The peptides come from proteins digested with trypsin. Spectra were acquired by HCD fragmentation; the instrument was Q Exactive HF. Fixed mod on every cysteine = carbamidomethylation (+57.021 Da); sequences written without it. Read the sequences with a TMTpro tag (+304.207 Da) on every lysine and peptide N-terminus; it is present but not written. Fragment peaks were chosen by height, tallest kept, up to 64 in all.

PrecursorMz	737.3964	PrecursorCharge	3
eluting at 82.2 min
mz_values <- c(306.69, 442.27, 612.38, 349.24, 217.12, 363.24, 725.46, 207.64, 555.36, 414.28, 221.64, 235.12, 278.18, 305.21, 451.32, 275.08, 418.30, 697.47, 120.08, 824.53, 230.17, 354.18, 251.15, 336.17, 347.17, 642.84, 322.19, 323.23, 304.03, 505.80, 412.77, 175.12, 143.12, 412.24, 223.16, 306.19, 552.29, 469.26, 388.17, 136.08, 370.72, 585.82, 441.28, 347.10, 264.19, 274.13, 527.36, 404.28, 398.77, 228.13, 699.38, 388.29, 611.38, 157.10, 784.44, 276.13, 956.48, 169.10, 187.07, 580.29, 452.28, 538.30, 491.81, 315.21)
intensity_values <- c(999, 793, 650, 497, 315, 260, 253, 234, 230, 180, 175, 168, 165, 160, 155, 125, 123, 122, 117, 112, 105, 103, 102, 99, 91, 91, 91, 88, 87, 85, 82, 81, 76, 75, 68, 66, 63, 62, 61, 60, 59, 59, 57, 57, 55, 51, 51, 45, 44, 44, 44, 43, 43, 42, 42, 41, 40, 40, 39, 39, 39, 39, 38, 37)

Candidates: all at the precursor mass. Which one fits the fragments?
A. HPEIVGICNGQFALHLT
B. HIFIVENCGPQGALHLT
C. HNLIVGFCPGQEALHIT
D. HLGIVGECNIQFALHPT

HLGIVGECNIQFALHPT, choice D. The b and y ion matches total 2 for A, 4 for B, 3 for C and 18 for D.

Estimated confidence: secure
Peak annotations: 120.08 -> imm(F) | 157.10 -> internal VG | 187.07 -> internal GE | 217.12 -> y2+ | 221.64 -> b1++ | 223.16 -> internal LH-CO | 228.13 -> internal NI | 235.12 -> internal HP | 251.15 -> internal LH | 275.08 -> internal CN | 276.13 -> internal QF | 278.18 -> b2++ | 305.21 -> tag ion | 306.69 -> b3++ | 322.19 -> internal ALH | 336.17 -> y3-H2O+ | 347.10 -> internal GEC | 347.17 -> internal QFA | 354.18 -> y3+ | 363.24 -> b4++ | 388.17 -> internal CNI | 412.77 -> b5++ | 414.28 -> a1+ | 441.28 -> b6++ | 442.27 -> b1+ | 469.26 -> internal FALH | 505.80 -> b7++ | 527.36 -> a2+ | 538.30 -> y5+ | 555.36 -> b2+ | 585.82 -> b8++ | 612.38 -> b3+ | 642.84 -> b9++ | 697.47 -> a4+ | 699.38 -> b10++ | 725.46 -> b4+ | 824.53 -> b5+